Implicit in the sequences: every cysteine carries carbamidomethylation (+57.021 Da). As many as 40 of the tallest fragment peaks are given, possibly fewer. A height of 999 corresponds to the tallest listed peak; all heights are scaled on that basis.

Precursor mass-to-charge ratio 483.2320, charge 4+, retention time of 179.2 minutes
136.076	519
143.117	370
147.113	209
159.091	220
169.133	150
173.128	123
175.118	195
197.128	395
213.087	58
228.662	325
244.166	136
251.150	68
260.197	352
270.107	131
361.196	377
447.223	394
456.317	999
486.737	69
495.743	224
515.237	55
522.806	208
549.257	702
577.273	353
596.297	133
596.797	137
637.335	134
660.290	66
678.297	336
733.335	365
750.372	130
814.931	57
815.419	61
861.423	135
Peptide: RDWGFAKEYVEGMWR (confidence 0.99)
Modifications: none | Intensity explained: 44% | Bonds covered: 9 of 14 | Taxon: Pseudomonas putida | Precursor neutral mass: 1928.899 Da | Residues whose order the peaks leave open: R1-G4, F5-A6, G12-M13
Annotation:
136.076	519 = Y immonium
143.117	370 = none
147.113	209 = none
159.091	220 = W immonium
169.133	150 = none
173.128	123 = none
175.118	195 = y1
197.128	395 = none
213.087	58 = none
228.662	325 = none
244.166	136 = none
251.150	68 = none
260.197	352 = none
270.107	131 = none
361.196	377 = y2
447.223	394 = none
456.317	999 = none
486.737	69 = b8-H2O(2+)
495.743	224 = b8(2+)
515.237	55 = b4
522.806	208 = none
549.257	702 = y4
577.273	353 = b9(2+)
596.297	133 = none
596.797	137 = none
637.335	134 = none
660.290	66 = y5-H2O
678.297	336 = y5
733.335	365 = b6
750.372	130 = none
814.931	57 = none
815.419	61 = none
861.423	135 = b7

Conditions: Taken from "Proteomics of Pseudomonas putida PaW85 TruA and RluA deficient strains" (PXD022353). organism=Pseudomonas putida KT2440. The sample: strain: PaW85 (KT2440 isogenic); material: whole cells; genotype: truA deletion; medium: M9 glucose + casamino acids; time: mid-log phase. The sample was digested using trypsin. The mass spectrometer used for acquisition was LTQ Orbitrap XL.